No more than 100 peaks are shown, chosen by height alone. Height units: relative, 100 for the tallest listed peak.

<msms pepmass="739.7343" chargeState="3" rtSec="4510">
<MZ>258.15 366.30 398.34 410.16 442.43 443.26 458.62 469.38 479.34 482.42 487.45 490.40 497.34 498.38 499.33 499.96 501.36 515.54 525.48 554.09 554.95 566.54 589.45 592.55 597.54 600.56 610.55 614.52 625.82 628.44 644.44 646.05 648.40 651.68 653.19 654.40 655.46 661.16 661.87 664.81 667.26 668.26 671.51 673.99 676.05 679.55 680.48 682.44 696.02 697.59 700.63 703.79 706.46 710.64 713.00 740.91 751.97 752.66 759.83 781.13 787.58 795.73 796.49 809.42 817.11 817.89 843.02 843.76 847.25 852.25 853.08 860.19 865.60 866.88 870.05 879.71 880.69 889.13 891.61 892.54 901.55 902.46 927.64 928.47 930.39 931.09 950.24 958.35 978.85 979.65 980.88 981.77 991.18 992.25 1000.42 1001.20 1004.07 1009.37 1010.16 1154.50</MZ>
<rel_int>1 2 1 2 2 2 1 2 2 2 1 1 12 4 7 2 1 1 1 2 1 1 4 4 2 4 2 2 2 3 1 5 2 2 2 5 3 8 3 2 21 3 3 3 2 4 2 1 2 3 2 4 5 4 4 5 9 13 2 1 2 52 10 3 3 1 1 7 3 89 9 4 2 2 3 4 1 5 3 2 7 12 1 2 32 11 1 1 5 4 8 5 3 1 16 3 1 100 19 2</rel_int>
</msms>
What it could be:
  TVGTGVLSPEVAKSYGATGPVAR (almost certain, 99%)
Molecular formula: C97H161N27O32; Theoretical neutral mass: 2216.1801 Da; Precursor error: +0.4 ppm; Matched intensity: 59%; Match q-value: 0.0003; Source protein: NADH-quinone oxidoreductase subunit C/D (nuoCD, D4GVF7); Location: 385-407; Taxon: Haloferax volcanii; Precursor neutral mass: 2216.181 Da; Order not shown by the fragments: T1-V2, P9-V11, A12-S14, Y15-G16, G19-R23
Fragment annotation: 497.34 b6-H2O | 498.38 b6-H2O iso1 | 499.33 y5 | 589.45 y12++ | 628.44 b7 | 667.26 y21-H2O+++ | 671.51 y7 | 751.97 y15++ | 795.73 y16++ | 809.42 b17++ | 852.25 y17++ | 860.19 b18++ | 891.61 y9 | 892.54 y9 iso1 | 901.55 y18++ | 930.39 y19++ | 980.88 y20++ | 1000.42 y21-H2O++ or y21-NH3++ | 1009.37 y21++

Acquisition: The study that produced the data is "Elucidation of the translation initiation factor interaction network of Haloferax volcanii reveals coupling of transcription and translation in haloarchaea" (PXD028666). The biological material was derived from Haloferax volcanii. Sample details: material: cytoplasmic extract, nickel affinity eluate; extract: His6-tag co-affinity isolation, tryptic digest. The sample was digested using trypsin. Fragmentation was carried out by CID, with LTQ Orbitrap Velos as the instrument. Fragments were measured at unit resolution, so match them within 0.5 m/z.